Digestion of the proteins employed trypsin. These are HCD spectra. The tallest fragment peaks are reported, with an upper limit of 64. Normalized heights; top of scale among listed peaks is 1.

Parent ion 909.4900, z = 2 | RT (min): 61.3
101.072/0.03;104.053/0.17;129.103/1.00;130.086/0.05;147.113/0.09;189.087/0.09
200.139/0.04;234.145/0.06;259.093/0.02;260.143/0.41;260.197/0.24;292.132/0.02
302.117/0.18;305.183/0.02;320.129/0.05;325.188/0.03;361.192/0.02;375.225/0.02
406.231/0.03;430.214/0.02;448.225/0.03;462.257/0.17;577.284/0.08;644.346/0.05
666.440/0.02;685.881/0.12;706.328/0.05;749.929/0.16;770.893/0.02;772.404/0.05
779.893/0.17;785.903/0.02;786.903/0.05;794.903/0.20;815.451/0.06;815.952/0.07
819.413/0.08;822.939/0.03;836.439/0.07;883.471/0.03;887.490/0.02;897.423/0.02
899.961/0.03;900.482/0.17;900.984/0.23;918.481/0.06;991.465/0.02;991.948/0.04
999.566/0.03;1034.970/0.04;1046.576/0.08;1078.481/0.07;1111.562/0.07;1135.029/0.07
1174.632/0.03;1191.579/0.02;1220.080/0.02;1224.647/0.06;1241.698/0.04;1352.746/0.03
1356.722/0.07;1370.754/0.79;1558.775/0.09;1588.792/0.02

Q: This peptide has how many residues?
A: A total of 16 residues.

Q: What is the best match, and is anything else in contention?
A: STMKPVQKVLEDSDLK
P(correct): 0.99
Could also be: none in contention

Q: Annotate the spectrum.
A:
| m/z | ion |
|---|---|
| 147.113 | y1 |
| 260.197 | y2 |
| 375.225 | y3 |
| 462.257 | y4 |
| 577.284 | y5 |
| 706.328 | y6 |
| 819.413 | y7 |
| 918.481 | y8 |
| 1046.576 | y9 |
| 1174.632 | y10 |
| 1370.754 | y12 |
| 685.881 | y12^2 |
| 749.929 | y13^2 |
| 815.451 | y14^2 |
| 189.087 | b2 |
| 320.129 | b3 |
| 448.225 | b4 |
| 644.346 | b6 |
| 772.404 | b7 |
| 999.566 | b9 |
| 1241.698 | b11 |
| 1356.722 | b12 |
| 1558.775 | b14 |
| 779.893 | b14^2 |
| 836.439 | b15^2 |
| 129.103 | y1-H2O |
| 130.086 | y1-NH3 |
| 1352.746 | y12-H2O |
| 302.117 | b3-H2O |
| 430.214 | b4-H2O |
| 883.471 | b8-NH3 |
| 770.893 | b14-H2O^2 |
| 292.132 | a3 |
| 900.984 | precursor-NH3^2 |
| 260.143 | int MK |
| 325.188 | int PVQ |
| 361.192 | int TMK |
| 101.072 | imm Q |
| 104.053 | imm M |
| 815.952 | y14^2 M+1 |

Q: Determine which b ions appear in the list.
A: b2, b3, b4, b6, b7, b9, b11, b12, b14 and b15.